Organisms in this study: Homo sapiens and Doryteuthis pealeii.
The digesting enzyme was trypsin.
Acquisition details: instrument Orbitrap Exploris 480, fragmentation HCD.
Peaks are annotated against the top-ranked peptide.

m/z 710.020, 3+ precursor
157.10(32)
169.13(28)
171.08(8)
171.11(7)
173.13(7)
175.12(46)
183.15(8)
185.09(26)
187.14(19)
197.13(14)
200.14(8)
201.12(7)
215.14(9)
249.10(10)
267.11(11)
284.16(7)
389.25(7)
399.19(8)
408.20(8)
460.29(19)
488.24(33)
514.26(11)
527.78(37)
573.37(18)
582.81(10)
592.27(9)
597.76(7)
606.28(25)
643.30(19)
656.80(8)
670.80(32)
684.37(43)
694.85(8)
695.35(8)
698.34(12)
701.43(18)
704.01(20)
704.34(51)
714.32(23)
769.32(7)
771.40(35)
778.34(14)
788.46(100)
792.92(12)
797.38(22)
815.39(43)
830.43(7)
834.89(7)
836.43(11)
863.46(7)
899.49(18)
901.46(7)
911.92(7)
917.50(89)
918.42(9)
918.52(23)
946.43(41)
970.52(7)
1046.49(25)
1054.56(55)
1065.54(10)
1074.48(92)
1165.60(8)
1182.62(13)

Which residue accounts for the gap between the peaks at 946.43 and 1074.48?
The residue mass of glutamine (Q) is 128.06, which matches the gap of 128.05.

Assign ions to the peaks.
175.12,y1 +R
389.25,y3 +TL
460.29,y4 +A
573.37,y5 +I
701.43,y6 +Q
788.46,y7 +S
917.50,y8 +E
1054.56,y9 +H
527.78,y9^2
1182.62,y10 +Q
514.26,b4
643.30,b5 +E
815.39,b7 +AT
408.20,b7^2
946.43,b8 +M
1074.48,b9 +Q
606.28,b10^2 +H
670.80,b11^2 +E
778.34,b13^2 +SQ
834.89,b14^2 +I
899.49,y8-H2O
1165.60,y10-NH3
582.81,y10-H2O^2
797.38,b7-H2O
399.19,b7-H2O^2
597.76,b10-NH3^2
911.92,b16-H2O^2
1046.49,a9
704.01,precursor-H2O^3
704.34,precursor-NH3^3
187.14,internal TL-CO
197.13,internal TL-H2O
215.14,internal TL
249.10,internal HE-H2O
267.11,internal HE

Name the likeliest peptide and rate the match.
1) RDLEEATMQHESQIATLR	0.99

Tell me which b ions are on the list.
b4, b5, b7, b8, b9, b10, b11, b13 and b14.

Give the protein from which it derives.
Myosin heavy chain isoform C (MYH, G4V4Y8, Doryteuthis pealeii), residues 1176 to 1193 (shared; other genes: 1).